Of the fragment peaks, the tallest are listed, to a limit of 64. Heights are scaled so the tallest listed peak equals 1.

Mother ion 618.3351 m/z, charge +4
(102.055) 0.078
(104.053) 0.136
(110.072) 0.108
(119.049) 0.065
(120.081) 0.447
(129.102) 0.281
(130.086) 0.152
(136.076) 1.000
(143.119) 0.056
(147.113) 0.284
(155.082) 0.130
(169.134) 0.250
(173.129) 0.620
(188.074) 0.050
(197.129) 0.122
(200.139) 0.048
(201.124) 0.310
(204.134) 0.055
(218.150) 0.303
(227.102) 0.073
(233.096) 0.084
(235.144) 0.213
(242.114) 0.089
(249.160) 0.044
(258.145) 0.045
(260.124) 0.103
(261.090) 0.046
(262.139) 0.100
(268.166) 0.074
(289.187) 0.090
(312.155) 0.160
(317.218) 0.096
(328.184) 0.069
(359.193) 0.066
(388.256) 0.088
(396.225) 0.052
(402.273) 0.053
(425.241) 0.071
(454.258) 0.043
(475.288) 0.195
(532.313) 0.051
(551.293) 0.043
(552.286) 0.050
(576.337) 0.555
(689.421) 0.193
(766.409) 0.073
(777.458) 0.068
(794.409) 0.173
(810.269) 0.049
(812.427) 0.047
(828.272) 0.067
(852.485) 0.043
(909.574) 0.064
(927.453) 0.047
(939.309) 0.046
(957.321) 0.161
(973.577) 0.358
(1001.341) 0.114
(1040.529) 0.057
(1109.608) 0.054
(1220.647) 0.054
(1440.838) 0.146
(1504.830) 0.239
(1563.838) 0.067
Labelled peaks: 102.055 immonium E; 110.072 immonium H; 129.102 y1-H2O; 130.086 y1-NH3; 147.113 y1; 262.139 y2; 766.409 a7; 794.409 b7; 812.427 y7; 927.453 y8; 1040.529 y9; 1563.838 y14
Candidates:
1. PDKINPEIPVDLVIDHSVQVDK (90%)
PTMs: none
Molecular formula: C110H180N28O36
Calculated mass: 2469.3115 Da
Mass error: -0.1 ppm
Explained intensity: 16%
Source protein: Aconitate hydratase A (citB, P09339)
Organism: Bacillus subtilis
Cleavage: one end was not made by the enzyme

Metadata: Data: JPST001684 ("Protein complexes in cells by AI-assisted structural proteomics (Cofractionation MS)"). The sample under study is from Bacillus subtilis subsp. subtilis str. 168. Experimental condition: strain: 168. For digestion, trypsin was used. What were the spectra measured on? Q Exactive.